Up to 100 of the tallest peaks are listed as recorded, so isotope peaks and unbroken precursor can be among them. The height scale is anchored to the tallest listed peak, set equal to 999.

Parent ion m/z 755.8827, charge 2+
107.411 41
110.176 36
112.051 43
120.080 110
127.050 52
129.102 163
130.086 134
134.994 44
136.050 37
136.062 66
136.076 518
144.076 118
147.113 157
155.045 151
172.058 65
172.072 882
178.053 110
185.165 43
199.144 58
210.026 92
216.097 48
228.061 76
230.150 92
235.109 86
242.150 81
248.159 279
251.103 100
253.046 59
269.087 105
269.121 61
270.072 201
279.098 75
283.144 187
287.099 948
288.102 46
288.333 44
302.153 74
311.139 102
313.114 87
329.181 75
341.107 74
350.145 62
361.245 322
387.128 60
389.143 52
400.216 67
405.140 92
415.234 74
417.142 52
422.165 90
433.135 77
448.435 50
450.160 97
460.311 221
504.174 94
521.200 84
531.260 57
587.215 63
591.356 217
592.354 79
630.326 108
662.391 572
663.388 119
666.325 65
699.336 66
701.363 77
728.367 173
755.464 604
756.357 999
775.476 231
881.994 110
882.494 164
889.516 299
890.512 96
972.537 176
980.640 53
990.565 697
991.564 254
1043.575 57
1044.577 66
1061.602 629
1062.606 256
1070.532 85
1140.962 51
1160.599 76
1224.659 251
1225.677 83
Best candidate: NGDYATNIAMVLTK (0.99)
Mods: none
Molecular formula: C65H107N17O22S
Calculated mass: 1509.7497 Da
Error: +0.7 ppm
Bond coverage: 12 of 13
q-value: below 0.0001
Source protein: Arginine--tRNA ligase (argS, Q932F6)
Protein's organism: Staphylococcus aureus
Order not shown by the fragments: N1-G2
Labelled peaks: 129.102 is y1-H2O, 130.086 is y1-NH3, 136.076 is immonium Y, 144.076 is a2, 147.113 is y1, 155.045 is b2-NH3, 172.072 is b2, 216.097 is int. TN, 230.150 is y2-H2O, 235.109 is int. YA, 248.159 is y2, 251.103 is int. DY-CO, 269.087 is b3-H2O, 270.072 is b3-NH3, 279.098 is int. DY, 287.099 is b3, 288.102 is b3 isotope, 302.153 is int. AMV, 329.181 is int. TNI, 361.245 is y3, 400.216 is int. ATNI, 422.165 is a4, 433.135 is b4-NH3, 450.160 is b4, 460.311 is y4, 504.174 is b5-NH3, 521.200 is b5, 591.356 is y5, 662.391 is y6, 775.476 is y7, 889.516 is y8, 890.512 is y8 isotope, 990.565 is y9, 991.564 is y9 isotope, 1044.577 is y10-NH3, 1061.602 is y10, 1062.606 is y10 isotope, 1224.659 is y11

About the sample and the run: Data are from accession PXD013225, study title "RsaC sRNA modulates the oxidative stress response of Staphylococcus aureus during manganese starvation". Sample organism: Staphylococcus aureus. Cytoplasmic protein extracts from cells grown 6 h, trypsin digestion, label-free spectral count nanoLC-MS/MS (TripleTOF 5600 or Q Exactive), in triplicate. Sample details: material: cytoplasmic proteins; method: label-free nanoLC-MS/MS. Proteins were cut into peptides with trypsin.